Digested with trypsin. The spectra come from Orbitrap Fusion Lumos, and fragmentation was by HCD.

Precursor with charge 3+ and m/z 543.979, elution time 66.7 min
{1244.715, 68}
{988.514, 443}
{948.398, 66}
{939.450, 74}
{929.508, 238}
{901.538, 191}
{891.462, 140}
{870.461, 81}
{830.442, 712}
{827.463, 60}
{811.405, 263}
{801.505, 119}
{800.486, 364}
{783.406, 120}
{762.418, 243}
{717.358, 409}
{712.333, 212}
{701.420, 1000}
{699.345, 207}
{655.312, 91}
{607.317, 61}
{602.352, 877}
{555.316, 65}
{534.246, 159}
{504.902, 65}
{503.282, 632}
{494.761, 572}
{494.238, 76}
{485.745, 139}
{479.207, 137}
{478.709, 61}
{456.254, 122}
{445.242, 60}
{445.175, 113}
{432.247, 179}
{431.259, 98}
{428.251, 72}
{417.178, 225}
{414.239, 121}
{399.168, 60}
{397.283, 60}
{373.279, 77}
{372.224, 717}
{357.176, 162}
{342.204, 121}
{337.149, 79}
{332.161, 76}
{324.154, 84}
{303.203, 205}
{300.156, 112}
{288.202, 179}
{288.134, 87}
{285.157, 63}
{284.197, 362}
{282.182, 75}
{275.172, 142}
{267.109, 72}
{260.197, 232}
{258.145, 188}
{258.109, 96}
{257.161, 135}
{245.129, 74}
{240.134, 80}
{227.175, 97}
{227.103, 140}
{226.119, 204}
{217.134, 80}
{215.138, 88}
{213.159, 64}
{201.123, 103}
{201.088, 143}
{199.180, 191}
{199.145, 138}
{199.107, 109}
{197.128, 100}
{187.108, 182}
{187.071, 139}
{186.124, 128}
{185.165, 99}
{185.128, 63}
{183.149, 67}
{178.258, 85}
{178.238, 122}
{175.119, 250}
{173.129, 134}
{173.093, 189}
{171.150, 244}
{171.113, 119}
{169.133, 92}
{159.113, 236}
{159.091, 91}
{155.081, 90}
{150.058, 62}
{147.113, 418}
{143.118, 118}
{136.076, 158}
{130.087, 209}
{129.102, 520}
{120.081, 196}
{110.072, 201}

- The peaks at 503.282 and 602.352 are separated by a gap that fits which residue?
  Gap of 99.070 observed, consistent with residue mass 99.068 for valine (V).

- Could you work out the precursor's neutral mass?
  1628.915 Da [(m/z − 1.00728) × 3].

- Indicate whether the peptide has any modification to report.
  No, there is none to report.

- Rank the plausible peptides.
  AEGKPFSIVVVAEGVK
Probability correct: 99%

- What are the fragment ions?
  120.081 (F immonium) | 129.102 (y1-H2O) | 130.087 (y1-NH3) | 147.113 (y1) | 173.093 (a2) | 201.088 (b2) | 258.109 (b3) | 300.156 (int VAE) | 303.203 (y3) | 332.161 (int PFS) | 357.176 (int VAEG) | 414.239 (y4-H2O) | 432.247 (y4) | 445.242 (int PFSI) | 456.254 (b9-H2O 2+) | 503.282 (y5) | 602.352 (y6) | 699.345 (b7-H2O) | 701.420 (y7) | 717.358 (b7) | 800.486 (y8) | 830.442 (b8) | 929.508 (b9) | 1244.715 (y12)